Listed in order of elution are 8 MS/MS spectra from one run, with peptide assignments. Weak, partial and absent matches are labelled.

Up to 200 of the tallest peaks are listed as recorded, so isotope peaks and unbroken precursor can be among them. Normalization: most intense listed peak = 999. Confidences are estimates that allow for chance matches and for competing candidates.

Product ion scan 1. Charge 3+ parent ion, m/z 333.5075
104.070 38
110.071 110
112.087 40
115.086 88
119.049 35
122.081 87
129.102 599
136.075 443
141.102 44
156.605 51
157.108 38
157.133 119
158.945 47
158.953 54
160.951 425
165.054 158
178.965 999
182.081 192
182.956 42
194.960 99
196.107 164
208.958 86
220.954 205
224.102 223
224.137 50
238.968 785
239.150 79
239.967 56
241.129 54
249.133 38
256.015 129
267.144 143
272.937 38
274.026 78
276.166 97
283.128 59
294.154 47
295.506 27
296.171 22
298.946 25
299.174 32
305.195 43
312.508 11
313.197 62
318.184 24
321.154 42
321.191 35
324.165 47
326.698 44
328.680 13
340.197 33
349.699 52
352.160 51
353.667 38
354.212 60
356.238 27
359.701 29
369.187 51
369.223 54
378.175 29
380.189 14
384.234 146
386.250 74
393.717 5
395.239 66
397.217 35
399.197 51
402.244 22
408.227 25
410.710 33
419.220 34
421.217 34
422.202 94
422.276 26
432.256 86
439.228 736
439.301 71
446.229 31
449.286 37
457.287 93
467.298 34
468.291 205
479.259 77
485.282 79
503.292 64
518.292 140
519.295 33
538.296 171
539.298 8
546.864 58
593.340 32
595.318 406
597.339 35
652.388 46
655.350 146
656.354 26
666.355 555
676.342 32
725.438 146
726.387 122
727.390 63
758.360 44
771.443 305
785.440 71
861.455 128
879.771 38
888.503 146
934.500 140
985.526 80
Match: unassigned

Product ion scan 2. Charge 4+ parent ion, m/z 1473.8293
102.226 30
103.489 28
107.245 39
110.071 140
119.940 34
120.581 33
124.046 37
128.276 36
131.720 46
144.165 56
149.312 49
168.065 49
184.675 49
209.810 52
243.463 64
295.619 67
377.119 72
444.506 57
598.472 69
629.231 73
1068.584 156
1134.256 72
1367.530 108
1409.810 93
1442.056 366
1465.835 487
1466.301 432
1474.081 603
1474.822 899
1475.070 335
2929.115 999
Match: no peptide assigned

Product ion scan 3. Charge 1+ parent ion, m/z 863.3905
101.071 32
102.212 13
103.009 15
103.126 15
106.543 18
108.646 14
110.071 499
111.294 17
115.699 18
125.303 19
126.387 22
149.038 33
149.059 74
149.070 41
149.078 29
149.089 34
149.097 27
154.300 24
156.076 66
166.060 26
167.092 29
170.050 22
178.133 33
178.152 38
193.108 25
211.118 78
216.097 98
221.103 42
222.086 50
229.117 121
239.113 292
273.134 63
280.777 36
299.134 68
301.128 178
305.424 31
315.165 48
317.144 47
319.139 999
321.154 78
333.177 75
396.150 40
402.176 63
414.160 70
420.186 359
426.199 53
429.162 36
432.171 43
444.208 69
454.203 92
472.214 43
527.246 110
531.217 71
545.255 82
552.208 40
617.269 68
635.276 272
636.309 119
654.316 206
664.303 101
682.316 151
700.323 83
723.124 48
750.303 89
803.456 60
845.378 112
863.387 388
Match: IDSQTHY
Posterior probability: 0.90
Matched peaks:
y2+ +HY 319.139
y3+ +T 420.186
y5+ +SQ 635.276
y6+ +D 750.303
b2+ +ID 229.117
b4+ +SQ 444.208
b5+ +T 545.255
b6+ +H 682.316
y2-H2O+ 301.128
y3-H2O+ 402.176
y4-NH3+ 531.217
y5-H2O+ 617.269
b4-H2O+ 426.199
b5-H2O+ 527.246
b6-H2O+ 664.303
a6+ 654.316
parent-H2O+ 845.378
parent+ 863.387
int. TH-CO 211.118
int. SQ 216.097
int. TH-H2O 221.103
int. TH 239.113
int. SQT-H2O 299.134
int. SQT 317.144
int. DSQT 432.171
int. SQTH 454.203
immonium Q 101.071
immonium H 110.071

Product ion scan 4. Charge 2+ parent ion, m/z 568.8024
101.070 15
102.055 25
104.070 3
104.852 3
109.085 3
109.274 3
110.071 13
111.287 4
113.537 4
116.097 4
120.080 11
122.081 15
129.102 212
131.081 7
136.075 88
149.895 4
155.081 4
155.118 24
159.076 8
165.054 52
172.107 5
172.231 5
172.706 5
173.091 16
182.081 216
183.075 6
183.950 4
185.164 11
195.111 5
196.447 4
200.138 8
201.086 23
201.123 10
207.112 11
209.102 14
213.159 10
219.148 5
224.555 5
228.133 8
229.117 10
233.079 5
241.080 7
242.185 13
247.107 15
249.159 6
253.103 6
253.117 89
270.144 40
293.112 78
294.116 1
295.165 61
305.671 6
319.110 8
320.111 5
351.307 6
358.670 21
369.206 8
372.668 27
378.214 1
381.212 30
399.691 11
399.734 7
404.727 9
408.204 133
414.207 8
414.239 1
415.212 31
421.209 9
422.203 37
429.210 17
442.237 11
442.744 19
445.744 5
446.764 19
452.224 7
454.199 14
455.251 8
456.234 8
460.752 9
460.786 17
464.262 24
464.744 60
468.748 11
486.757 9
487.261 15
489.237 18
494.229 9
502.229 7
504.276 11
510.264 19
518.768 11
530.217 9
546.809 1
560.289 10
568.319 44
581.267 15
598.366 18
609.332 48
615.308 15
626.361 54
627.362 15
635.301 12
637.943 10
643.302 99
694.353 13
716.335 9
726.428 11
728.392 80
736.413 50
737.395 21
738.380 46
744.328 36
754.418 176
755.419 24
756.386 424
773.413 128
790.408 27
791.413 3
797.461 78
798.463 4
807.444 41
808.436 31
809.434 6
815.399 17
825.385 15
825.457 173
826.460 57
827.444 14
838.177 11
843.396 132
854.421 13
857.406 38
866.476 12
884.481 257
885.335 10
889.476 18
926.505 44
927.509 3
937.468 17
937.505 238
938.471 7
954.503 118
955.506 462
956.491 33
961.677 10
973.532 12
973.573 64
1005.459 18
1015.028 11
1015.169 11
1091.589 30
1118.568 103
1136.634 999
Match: EDRELLKAY
Posterior probability: 0.98
Matched peaks:
y1+ +Y 182.081
y2+ +A 253.117
y3+ +K 381.212
y7++ 446.764
y8++ +D 504.276
b4+ 530.217
b5+ +L 643.302
b6+ +L 756.386
b7+ +K 884.481
b7++ 442.744
b6-H2O+ 738.380
b7-H2O+ 866.476
b8-H2O+ 937.505
a1+ 102.055
a5+ 615.308
a6+ 728.392
parent-NH3++ 560.289
immonium Y 136.075
Another precursor seems to contribute: HAKDEYVLY (2+), giving b2+ 209.102, y2+ 295.165, b4+ 452.224, b5+ 581.267, b6+ 744.328, b7+ 843.396

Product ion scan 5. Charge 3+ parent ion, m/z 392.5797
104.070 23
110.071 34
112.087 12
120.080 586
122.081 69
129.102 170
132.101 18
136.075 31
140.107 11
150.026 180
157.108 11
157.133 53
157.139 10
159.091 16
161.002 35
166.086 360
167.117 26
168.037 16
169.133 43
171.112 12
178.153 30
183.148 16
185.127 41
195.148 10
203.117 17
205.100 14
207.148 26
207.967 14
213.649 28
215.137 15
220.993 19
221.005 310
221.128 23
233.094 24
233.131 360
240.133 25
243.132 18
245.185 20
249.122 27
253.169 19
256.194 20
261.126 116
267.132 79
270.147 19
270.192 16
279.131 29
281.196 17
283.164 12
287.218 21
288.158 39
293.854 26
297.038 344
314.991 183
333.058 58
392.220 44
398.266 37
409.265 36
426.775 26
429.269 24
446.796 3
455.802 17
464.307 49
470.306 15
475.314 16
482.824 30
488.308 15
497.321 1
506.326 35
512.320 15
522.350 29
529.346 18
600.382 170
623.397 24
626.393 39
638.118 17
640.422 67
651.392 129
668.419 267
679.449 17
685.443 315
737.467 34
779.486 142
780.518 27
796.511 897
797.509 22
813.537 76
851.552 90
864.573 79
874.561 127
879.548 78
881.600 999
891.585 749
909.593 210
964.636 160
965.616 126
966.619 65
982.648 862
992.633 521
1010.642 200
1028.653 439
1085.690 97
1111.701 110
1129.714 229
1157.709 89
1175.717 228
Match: RIRLEKLTF
Posterior probability: 0.95
Matched peaks:
y1+ +F 166.086
y2+ +T 267.132
b2+ +RI 270.192
b3++ +R 213.649
b5+ +LE 668.419
b6+ +K 796.511
b7+ +L 909.593
b8+ +T 1010.642
y2-H2O+ 249.122
b3-NH3+ 409.265
b4-NH3+ 522.350
b5-NH3+ 651.392
b6-NH3+ 779.486
b7-H2O+ 891.585
b8-H2O+ 992.633
a5+ 640.422
a7+ 881.600
a8+ 982.648
parent+ 1175.717
int. IRLE 512.320
immonium R-NH3 112.087
immonium F 120.080
b6+ isotope 797.509

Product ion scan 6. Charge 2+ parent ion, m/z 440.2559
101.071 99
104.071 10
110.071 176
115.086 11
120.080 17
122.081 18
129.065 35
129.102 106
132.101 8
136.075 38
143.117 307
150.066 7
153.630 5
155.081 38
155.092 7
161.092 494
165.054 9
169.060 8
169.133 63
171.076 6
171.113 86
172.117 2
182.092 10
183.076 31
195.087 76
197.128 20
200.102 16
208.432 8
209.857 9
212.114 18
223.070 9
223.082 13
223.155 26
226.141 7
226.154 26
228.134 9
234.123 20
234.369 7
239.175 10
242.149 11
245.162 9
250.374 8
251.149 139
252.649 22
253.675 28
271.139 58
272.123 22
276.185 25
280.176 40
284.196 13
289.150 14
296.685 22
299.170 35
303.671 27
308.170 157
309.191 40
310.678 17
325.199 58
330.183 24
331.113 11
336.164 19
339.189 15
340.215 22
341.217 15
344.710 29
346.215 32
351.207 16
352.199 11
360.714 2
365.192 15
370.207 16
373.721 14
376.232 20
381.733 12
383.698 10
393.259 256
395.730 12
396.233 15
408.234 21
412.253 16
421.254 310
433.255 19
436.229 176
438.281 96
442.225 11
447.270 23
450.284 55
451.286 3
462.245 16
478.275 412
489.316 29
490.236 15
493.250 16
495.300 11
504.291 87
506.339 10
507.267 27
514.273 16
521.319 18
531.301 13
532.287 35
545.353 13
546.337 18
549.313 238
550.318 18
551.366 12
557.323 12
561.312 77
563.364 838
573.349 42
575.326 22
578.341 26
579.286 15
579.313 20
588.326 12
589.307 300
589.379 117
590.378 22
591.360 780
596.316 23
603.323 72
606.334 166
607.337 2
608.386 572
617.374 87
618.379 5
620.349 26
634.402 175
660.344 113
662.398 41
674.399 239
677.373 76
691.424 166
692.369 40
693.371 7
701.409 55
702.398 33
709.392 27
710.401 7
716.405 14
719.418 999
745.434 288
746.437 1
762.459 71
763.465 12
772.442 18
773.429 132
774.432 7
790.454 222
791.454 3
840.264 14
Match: GLLHGLQAA
Posterior probability: 0.95
Matched peaks:
y2+ +AA 161.092
y3+ +Q 289.150
y6+ +HGL 596.316
y7+ +L 709.392
b2+ +GL 171.113
b3+ +L 284.196
b4+ +H 421.254
b5+ +G 478.275
b6+ +L 591.360
b7+ +Q 719.418
b8+ +A 790.454
b8++ 395.730
y3-H2O+ 271.139
y3-NH3+ 272.123
y5-NH3+ 442.225
y6-NH3+ 579.286
y7-NH3+ 692.369
b6-H2O+ 573.349
b7-H2O+ 701.409
b7-NH3+ 702.398
b7-H2O++ 351.207
b8-H2O+ 772.442
b8-NH3+ 773.429
a2+ 143.117
a4+ 393.259
a5+ 450.284
a6+ 563.364
a7+ 691.424
a8+ 762.459
int. HG 195.087
int. QA 200.102
int. LH-CO 223.155
int. LQ 242.149
int. LH 251.149
int. GLQ 299.170
int. LHG 308.170
int. GLQA 370.207
int. HGLQ 436.229
immonium Q 101.071
immonium H 110.071
b2+ isotope 172.117
a5+ isotope 451.286
y7-NH3+ isotope 693.371
y7+ isotope 710.401
a8+ isotope 763.465
b8-NH3+ isotope 774.432
b8+ isotope 791.454

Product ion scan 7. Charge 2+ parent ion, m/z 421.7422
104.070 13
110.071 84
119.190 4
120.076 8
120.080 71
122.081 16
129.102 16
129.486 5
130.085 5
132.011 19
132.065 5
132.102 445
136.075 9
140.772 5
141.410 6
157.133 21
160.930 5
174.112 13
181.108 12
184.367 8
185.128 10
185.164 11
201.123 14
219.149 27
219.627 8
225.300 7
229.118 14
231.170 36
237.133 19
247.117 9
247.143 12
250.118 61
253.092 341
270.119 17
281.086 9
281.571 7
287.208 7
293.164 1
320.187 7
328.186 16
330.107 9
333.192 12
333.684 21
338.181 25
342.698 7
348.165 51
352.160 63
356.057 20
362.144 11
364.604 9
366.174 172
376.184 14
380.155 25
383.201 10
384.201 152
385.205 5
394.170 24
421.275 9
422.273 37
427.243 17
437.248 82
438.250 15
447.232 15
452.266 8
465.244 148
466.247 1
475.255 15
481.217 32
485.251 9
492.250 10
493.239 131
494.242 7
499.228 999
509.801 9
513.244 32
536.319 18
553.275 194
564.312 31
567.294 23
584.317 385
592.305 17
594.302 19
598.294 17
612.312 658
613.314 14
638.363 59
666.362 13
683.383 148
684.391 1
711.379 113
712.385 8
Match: no peptide assigned

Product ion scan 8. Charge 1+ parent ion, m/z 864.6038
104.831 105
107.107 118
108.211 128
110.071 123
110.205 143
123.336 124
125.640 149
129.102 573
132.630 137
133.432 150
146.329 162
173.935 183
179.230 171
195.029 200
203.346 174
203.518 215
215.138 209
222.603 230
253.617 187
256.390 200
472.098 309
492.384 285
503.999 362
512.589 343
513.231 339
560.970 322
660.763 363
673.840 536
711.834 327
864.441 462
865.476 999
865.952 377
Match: KPKLLGPL-(amid)
Posterior probability: 0.40
Alternative assignments: anything else (0.60)
Matched peaks: -

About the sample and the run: PMA-differentiated THP-1 cells infected with BCG-GFP; lysis, immunoprecipitation with W6/32 (HLA class I), acid elution, RP-HPLC cleanup into two pooled fractions (odd/even); nanoLC-MS/MS on Orbitrap Fusion Lumos, HCD, searched with no enzyme specificity. Conditions of this sample: organism: Homo sapiens infected with Mycobacterium bovis BCG; strain: THP-1; material: macrophage-like cells (PMA-differentiated); treatment: infection with BCG-GFP; extract: HLA class I-bound peptides (W6/32 immunoprecipitation); fraction: pooled odd HPLC fractions. The peptides under study were measured in the absence of a protease digestion step. MS/MS acquired on Orbitrap Fusion Lumos.